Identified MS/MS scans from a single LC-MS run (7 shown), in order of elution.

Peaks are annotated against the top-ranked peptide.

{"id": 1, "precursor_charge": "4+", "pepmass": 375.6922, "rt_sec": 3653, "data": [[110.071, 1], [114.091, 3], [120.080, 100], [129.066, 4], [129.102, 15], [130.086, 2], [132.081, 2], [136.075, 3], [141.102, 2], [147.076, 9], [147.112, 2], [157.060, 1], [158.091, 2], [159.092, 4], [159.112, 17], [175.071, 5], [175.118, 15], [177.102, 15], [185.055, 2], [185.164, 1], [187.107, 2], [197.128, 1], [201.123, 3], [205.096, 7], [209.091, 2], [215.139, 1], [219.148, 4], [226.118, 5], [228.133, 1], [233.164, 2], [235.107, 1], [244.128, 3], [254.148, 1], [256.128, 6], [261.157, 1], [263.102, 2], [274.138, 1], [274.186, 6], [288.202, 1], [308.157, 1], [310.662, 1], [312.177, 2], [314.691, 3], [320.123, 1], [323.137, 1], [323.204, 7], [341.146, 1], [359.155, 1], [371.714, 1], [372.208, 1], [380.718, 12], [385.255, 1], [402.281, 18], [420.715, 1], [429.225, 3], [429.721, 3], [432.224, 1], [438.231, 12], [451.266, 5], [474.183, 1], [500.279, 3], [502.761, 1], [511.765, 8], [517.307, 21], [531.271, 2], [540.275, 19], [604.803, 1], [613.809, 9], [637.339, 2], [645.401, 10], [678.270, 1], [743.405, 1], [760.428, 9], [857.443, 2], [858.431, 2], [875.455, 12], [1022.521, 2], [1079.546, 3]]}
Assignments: 120.080 [imm. F] | 147.076 [a_2] | 157.060 [b_2-H2O] | 158.091 [y_1-NH3] | 159.112 [internal SV-CO] | 175.071 [b_2] | 175.118 [y_1] | 177.102 [internal FG-CO] | 187.107 [internal SV] | 205.096 [internal FG] | 235.107 [internal FD-CO] | 244.128 [internal DK] | 254.148 [y_6^3] | 256.128 [b_3-H2O] | 263.102 [internal FD] | 274.138 [b_3] | 274.186 [y_2] | 314.691 [y_5-NH3^2] | 320.123 [internal GFD] | 323.204 [y_5^2] | 359.155 [internal DDK] | 371.714 [y_6-H2O^2] | 372.208 [y_6-NH3^2] | 380.718 [y_6^2] | 385.255 [y_3-NH3] | 402.281 [y_3] | 429.225 [y_7-H2O^2] | 429.721 [y_7-NH3^2] | 438.231 [y_7^2] | 474.183 [internal DDKD] | 500.279 [y_4-NH3] | 502.761 [y_8-H2O^2] | 511.765 [y_8^2] | 517.307 [y_4] | 531.271 [y_9-H2O^2] | 540.275 [y_9^2] | 604.803 [y_10-H2O^2] | 613.809 [y_10^2] | 645.401 [y_5] | 743.405 [y_6-NH3] | 760.428 [y_6] | 857.443 [y_7-H2O] | 858.431 [y_7-NH3] | 875.455 [y_7] | 1022.521 [y_8] | 1079.546 [y_9]
Peptide call: SSVFGFDDKDKVR
Probability: 99%
Runners-up: none found

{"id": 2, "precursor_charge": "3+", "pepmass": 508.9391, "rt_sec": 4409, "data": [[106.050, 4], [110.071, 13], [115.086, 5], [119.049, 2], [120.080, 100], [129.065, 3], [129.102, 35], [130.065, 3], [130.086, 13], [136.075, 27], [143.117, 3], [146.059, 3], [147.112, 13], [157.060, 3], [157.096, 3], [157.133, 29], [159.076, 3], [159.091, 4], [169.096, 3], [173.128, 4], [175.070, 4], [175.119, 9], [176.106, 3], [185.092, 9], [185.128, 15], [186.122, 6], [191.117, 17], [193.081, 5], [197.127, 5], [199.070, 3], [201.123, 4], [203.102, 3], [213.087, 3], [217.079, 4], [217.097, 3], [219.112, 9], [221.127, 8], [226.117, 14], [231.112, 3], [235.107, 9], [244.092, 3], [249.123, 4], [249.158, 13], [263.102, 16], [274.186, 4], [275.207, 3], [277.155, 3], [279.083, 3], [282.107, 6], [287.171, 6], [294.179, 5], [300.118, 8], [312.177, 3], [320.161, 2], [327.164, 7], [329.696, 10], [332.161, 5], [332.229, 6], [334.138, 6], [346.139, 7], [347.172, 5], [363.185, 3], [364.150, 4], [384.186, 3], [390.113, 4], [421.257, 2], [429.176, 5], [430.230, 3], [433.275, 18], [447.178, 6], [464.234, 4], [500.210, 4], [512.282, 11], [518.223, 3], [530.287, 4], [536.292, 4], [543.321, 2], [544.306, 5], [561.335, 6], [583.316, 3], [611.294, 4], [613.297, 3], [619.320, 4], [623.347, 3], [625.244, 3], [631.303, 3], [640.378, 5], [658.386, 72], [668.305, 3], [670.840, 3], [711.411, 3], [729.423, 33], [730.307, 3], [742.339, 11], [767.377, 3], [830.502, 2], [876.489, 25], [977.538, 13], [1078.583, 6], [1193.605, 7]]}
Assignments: 120.080 [imm. F] | 129.102 [y_1-H2O] | 130.086 [y_1-NH3] | 147.112 [y_1] | 157.133 [a_2] | 159.076 [internal TG] | 169.096 [internal AP] | 185.092 [internal TT-H2O] | 185.128 [b_2] | 186.122 [internal GK] | 191.117 [internal AF-CO] | 203.102 [internal TT] | 219.112 [internal AF] | 221.127 [internal TF-CO] | 226.117 [internal PQ] | 231.112 [internal TF-H2O] | 235.107 [internal FD-CO] | 249.123 [internal TF] | 263.102 [internal FD] | 275.207 [y_2] | 287.171 [internal TGK] | 320.161 [internal TFA] | 327.164 [internal PQT] | 329.696 [y_6^2] | 332.229 [y_3] | 334.138 [internal AFD] | 346.139 [internal FDT-H2O] | 364.150 [internal FDT] | 384.186 [internal PQTG] | 433.275 [y_4] | 512.282 [internal PQTGK] | 543.321 [y_5-H2O] | 544.306 [y_5-NH3] | 561.335 [y_5] | 631.303 [b_6-H2O] | 640.378 [y_6-H2O] | 658.386 [y_6] | 670.840 [y_12^2] | 711.411 [y_7-H2O] | 729.423 [y_7] | 876.489 [y_8] | 977.538 [y_9] | 1078.583 [y_10]
Peptide call: LAFDTTFAPQTGKK
Probability: 99%
Runners-up: none found

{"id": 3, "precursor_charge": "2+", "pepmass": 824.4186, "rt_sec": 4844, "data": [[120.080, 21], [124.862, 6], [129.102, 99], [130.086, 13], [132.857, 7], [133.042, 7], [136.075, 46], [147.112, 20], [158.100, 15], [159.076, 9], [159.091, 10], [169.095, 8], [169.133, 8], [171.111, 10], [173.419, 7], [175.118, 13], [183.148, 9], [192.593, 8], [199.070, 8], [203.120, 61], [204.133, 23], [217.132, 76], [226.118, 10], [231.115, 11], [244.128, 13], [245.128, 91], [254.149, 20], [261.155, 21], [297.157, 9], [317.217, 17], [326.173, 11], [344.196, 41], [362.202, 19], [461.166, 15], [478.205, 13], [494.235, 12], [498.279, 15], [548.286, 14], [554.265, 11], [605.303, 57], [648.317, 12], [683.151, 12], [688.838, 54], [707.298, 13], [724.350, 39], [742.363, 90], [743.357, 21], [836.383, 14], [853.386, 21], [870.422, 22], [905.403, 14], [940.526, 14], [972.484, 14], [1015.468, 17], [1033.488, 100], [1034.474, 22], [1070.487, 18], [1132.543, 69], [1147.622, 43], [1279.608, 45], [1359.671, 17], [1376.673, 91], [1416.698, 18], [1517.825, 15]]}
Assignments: 120.080 [imm. F] | 129.102 [y_1-H2O] | 130.086 [y_1-NH3] | 136.075 [imm. Y] | 147.112 [y_1] | 159.076 [b_2] | 159.091 [imm. W] | 217.132 [internal PF-CO] | 244.128 [y_2-NH3] | 245.128 [internal PF] | 254.149 [b_3-H2O] | 261.155 [y_2] | 344.196 [y_3-H2O] | 362.202 [y_3] | 548.286 [y_4] | 605.303 [y_5] | 688.838 [y_11^2] | 724.350 [y_6-H2O] | 742.363 [y_6] | 853.386 [y_7-NH3] | 870.422 [y_7] | 1015.468 [y_8-H2O] | 1033.488 [y_8] | 1132.543 [y_9] | 1279.608 [y_10] | 1376.673 [y_11]
Peptide call: ASLPFVYQHGWTNK
Probability: 99%
Runners-up: none found

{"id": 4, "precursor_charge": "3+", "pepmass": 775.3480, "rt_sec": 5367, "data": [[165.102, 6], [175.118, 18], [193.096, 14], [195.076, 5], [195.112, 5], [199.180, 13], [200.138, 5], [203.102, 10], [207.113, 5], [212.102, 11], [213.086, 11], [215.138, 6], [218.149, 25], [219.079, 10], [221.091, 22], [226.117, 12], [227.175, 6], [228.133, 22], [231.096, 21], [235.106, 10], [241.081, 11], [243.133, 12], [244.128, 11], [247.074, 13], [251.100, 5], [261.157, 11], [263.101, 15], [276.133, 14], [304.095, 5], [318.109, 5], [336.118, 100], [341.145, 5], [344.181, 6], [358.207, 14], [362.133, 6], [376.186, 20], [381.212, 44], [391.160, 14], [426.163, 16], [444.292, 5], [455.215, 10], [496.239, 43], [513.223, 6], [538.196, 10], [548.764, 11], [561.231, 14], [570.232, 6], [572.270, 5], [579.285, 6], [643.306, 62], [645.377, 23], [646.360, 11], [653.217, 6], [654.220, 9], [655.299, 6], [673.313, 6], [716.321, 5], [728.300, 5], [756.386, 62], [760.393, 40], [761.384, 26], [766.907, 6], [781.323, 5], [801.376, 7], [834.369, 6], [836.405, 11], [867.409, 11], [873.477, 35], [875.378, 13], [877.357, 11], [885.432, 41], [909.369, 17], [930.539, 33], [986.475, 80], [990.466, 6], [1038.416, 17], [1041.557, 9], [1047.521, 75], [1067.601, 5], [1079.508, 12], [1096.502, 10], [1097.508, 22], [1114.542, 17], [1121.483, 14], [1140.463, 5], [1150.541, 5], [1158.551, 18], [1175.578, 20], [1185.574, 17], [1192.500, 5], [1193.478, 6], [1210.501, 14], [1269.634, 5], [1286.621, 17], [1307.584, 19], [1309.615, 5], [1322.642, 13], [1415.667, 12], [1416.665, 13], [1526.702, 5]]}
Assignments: 193.096 [a_2] | 200.138 [y_2-H2O] | 203.102 [internal ET-CO] | 207.113 [internal YA-CO] | 213.086 [internal ET-H2O] | 215.138 [internal EI-CO] | 218.149 [y_2] | 219.079 [internal DM-CO] | 221.091 [b_2] | 231.096 [internal ET] | 235.106 [internal YA] | 243.133 [internal EI] | 244.128 [internal DK] | 247.074 [internal DM] | 261.157 [internal IF] | 263.101 [internal FD] | 304.095 [internal GDM] | 318.109 [b_3-H2O] | 336.118 [b_3] | 344.181 [internal TEI] | 376.186 [internal IFD] | 381.212 [y_3] | 391.160 [b_7^2] | 426.163 [internal FDY] | 496.239 [y_4] | 538.196 [b_5] | 548.764 [y_9-H2O^2] | 561.231 [b_10-H2O^2] | 570.232 [b_10^2] | 643.306 [y_5] | 653.217 [b_6] | 756.386 [y_6] | 781.323 [b_7] | 836.405 [y_14^2] | 867.409 [y_7-H2O] | 885.432 [y_7] | 909.369 [b_8] | 986.475 [y_8] | 1038.416 [b_9] | 1097.508 [y_9-NH3] | 1114.542 [y_9] | 1185.574 [y_10] | 1192.500 [b_11-H2O] | 1193.478 [b_11-NH3] | 1210.501 [b_11] | 1286.621 [y_11] | 1415.667 [y_12] | 1416.665 [y_12 13C] | 1526.702 [y_13-NH3]
Peptide call: YGDMADKQETAQTEIFDYAK
Probability: 99%
Runners-up: none found

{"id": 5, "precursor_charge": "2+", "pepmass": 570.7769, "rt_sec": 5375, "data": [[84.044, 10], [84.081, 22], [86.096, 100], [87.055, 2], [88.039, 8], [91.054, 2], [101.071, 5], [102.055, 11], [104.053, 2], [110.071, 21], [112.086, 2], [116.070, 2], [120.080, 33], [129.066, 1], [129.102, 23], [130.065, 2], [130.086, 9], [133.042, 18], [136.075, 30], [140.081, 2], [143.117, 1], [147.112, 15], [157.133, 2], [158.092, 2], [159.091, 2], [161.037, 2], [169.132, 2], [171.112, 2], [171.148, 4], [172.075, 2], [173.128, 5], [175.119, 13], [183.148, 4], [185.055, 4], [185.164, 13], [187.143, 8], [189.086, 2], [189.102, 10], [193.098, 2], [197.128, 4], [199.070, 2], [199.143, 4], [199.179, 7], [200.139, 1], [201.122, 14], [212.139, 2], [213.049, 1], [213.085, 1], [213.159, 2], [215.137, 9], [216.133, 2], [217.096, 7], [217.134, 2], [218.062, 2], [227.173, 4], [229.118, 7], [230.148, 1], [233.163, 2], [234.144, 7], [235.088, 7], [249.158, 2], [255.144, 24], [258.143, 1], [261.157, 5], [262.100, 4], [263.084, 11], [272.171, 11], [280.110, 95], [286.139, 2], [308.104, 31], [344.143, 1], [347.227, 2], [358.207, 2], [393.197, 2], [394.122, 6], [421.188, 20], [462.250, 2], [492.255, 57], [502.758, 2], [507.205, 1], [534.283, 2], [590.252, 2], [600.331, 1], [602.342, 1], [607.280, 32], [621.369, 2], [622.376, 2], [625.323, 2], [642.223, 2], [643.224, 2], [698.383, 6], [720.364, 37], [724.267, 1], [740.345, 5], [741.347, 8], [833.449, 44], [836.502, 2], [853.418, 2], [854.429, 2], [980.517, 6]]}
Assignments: 86.096 [imm. L/I] | 88.039 [imm. D] | 112.086 [imm. R-NH3] | 120.080 [imm. F] | 133.042 [a_1] | 136.075 [imm. Y] | 158.092 [y_1-NH3] | 175.119 [y_1] | 199.179 [internal LI-CO] | 201.122 [internal ID-CO] | 227.173 [internal LI] | 229.118 [internal ID] | 233.163 [internal FL-CO] | 255.144 [y_2-NH3] | 261.157 [internal FL] | 272.171 [y_2] | 280.110 [a_2] | 286.139 [internal IDG] | 308.104 [b_2] | 393.197 [a_3] | 421.188 [b_3] | 492.255 [y_4] | 590.252 [y_5-NH3] | 607.280 [y_5] | 720.364 [y_6] | 833.449 [y_7] | 980.517 [y_8]
Peptide call: C(cam)FLIDGYPR
Probability: 99%
Runners-up: none found

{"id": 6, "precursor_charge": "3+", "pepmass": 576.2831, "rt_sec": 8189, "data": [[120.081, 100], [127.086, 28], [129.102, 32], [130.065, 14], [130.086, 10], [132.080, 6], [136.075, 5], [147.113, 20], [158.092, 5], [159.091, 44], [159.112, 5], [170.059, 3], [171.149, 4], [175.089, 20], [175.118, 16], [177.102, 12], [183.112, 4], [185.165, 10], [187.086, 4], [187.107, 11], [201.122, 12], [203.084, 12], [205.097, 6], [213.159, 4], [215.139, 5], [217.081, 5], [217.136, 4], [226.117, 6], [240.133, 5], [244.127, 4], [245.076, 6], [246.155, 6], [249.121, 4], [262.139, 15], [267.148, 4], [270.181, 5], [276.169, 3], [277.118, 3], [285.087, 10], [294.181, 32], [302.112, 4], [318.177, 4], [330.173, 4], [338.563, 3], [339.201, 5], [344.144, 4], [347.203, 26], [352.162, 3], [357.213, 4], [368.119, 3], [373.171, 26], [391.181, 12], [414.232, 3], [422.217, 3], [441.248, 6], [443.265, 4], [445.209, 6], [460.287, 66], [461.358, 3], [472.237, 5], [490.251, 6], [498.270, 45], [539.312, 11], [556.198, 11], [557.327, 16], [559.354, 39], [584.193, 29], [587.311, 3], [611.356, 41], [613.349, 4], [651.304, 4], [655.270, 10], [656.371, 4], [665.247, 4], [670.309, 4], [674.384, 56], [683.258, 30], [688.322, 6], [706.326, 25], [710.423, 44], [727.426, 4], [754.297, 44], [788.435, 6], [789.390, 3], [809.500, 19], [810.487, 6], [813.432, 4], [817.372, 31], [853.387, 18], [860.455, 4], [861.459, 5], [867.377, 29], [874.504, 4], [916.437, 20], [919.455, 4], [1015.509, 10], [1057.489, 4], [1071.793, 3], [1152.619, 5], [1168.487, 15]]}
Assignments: 158.092 [y_1-NH3] | 159.091 [imm. W] | 175.118 [y_1] | 217.081 [b_2] | 246.155 [y_2] | 330.173 [y_3-NH3] | 347.203 [y_3] | 352.162 [internal DHV] | 368.119 [internal DDH] | 422.217 [y_7-NH3^2] | 460.287 [y_4] | 556.198 [a_5] | 559.354 [y_5] | 584.193 [b_5] | 655.270 [a_6] | 656.371 [y_6-H2O] | 665.247 [b_6-H2O] | 674.384 [y_6] | 683.258 [b_6] | 754.297 [b_7] | 860.455 [y_7] | 867.377 [b_8] | 1168.487 [b_10]
Peptide call: DTDDHVALWDVLTAR
Probability: 99%
Runners-up: none found
Looks chimeric with: AMIEKDEVVVIGFFK/3 at m/z 575.65, with 147.113 [y_1] | 203.084 [b_2] | 294.181 [y_2] | 441.248 [y_3] | 445.209 [b_4] | 498.270 [y_4] | 611.356 [y_5] | 710.423 [y_6] | 817.372 [b_7] | 916.437 [b_8] | 1015.509 [b_9] | 1152.619 [y_10]

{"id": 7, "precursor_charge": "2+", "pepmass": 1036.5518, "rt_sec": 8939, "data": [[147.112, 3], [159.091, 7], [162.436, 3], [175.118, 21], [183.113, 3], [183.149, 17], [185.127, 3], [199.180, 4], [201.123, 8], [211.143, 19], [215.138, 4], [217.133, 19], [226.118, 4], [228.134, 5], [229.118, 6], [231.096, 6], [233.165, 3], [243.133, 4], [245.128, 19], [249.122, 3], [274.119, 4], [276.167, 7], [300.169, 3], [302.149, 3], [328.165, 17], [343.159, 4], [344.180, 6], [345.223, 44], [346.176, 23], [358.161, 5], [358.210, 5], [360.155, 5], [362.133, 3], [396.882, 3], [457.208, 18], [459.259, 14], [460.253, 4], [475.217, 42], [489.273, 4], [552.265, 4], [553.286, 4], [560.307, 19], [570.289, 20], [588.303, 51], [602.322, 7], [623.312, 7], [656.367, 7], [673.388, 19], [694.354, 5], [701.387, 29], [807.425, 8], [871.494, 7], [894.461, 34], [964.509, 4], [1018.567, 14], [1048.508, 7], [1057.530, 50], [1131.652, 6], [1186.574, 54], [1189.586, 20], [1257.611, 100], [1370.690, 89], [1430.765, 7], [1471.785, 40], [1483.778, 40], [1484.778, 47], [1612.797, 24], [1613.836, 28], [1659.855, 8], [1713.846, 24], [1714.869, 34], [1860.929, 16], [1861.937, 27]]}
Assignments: 175.118 [y_1] | 183.113 [internal SL-H2O] | 183.149 [a_2] | 185.127 [internal LA] | 201.123 [internal SL] | 211.143 [b_2] | 215.138 [internal EI-CO] | 217.133 [internal PF-CO] | 231.096 [internal TE] | 243.133 [internal EI] | 245.128 [internal PF] | 249.122 [internal FT] | 328.165 [internal PFT-H2O] | 344.180 [internal TEI] | 345.223 [y_3] | 346.176 [internal PFT] | 358.210 [b_3] | 459.259 [b_4] | 460.253 [y_4] | 475.217 [internal PFTE] | 560.307 [a_5] | 570.289 [b_5-H2O] | 588.303 [b_5] | 623.312 [y_5] | 673.388 [a_6] | 694.354 [y_6] | 701.387 [b_6] | 807.425 [y_7] | 894.461 [y_8] | 1057.530 [y_9] | 1186.574 [y_10] | 1257.611 [y_11] | 1370.690 [y_12] | 1430.765 [b_13-H2O] | 1483.778 [y_13] | 1484.778 [y_13 13C] | 1612.797 [y_14] | 1713.846 [y_15] | 1860.929 [y_16] | 1861.937 [y_16 13C]
Peptide call: LPFTEILAEYSLAYDAVR with an M+1 precursor
Probability: 90%
Runners-up: none found

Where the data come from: The sample analysed here came from Mytilus edulis. Conditions of this sample: material: digestive gland mitochondria; extract: phosphoprotein enrichment; treatment: hypoxia-reoxygenation (10 min anoxia, 15 min reoxygenation). The digest was prepared with trypsin. Spectrometer: Q Exactive.